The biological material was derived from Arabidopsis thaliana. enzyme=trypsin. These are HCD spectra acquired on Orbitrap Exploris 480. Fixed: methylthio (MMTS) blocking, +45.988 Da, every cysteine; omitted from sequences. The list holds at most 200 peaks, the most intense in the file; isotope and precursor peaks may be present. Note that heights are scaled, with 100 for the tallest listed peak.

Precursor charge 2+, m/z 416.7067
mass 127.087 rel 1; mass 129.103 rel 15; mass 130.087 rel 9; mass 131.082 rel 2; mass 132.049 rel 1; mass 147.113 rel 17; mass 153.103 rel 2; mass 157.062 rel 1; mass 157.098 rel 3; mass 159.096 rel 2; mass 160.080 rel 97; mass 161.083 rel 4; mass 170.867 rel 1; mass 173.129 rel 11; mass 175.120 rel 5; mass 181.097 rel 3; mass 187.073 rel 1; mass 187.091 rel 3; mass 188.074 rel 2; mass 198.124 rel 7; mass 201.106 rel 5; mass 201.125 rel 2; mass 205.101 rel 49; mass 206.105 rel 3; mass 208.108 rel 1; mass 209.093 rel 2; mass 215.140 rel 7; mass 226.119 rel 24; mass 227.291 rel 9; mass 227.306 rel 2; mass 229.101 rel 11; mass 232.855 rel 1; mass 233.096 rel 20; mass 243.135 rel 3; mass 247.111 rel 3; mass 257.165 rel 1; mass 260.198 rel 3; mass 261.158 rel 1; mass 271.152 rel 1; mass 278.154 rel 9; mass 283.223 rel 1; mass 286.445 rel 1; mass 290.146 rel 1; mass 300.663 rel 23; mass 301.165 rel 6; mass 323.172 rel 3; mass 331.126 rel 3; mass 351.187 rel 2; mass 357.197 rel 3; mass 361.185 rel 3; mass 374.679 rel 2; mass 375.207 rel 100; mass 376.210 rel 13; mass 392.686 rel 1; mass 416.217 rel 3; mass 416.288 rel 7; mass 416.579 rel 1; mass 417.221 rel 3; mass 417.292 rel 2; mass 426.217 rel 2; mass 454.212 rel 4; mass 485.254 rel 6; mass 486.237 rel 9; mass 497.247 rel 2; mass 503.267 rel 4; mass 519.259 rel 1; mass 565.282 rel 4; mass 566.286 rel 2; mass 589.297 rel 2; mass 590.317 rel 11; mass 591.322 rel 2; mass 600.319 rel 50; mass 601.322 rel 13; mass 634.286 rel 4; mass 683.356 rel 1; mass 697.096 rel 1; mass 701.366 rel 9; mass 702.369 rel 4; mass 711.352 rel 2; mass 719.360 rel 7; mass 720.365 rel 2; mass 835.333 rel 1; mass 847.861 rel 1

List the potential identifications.
MTPQPMK
Est. probability: 99%

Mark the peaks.
y1 147.113
y2 278.154
y3 375.207
y4 503.267
y5 600.319
y5^2 300.663
y6 701.366
y6^2 351.187
b2 233.096
y1-H2O 129.103
y1-NH3 130.087
y3-H2O 357.197
y4-H2O 485.254
y4-NH3 486.237
y6-H2O 683.356
a2 205.101
int(PQ-CO) 198.124
int(PM-CO) 201.106
int(PQ) 226.119
int(PM) 229.101
int(PQP) 323.172
int(PQPM) 454.212
a2 13C 206.105
y5^2 13C 301.165
y3 13C 376.210
y5 13C 601.322
y6 13C 702.369

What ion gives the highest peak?
m/z 375.207 corresponds to y3, i.e. the last 3 residues (PMK), charge 1+.